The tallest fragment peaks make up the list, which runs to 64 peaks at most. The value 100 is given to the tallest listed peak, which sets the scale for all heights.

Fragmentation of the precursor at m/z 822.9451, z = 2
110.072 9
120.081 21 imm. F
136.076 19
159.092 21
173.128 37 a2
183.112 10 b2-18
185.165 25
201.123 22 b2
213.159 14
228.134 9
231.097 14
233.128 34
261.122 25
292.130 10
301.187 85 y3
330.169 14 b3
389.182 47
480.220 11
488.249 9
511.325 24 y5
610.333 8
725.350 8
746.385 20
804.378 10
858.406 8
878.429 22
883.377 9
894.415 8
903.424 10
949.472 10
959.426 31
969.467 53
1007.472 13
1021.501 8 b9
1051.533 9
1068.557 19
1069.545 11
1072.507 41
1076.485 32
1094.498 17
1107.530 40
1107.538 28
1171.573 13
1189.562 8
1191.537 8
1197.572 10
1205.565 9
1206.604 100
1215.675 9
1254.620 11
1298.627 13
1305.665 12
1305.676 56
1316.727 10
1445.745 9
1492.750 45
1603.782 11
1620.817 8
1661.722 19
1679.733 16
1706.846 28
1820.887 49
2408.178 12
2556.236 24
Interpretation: TVETFQDLSLPIPGK (very low, 30%)
Precursor neutral mass: 1643.876 Da

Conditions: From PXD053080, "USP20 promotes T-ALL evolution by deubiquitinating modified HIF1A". Species: Homo sapiens. The sample: material: cell lysate immunoprecipitate; genotype: USP20-Flag overexpression; treatment: anti-Flag (USP20-Flag) pull-down. The proteins underwent trypsin digestion. Acquisition was done on Orbitrap Exploris 480. These are deconvoluted peaks, so an ion of higher charge, the precursor included, can appear at its 1+ m/z.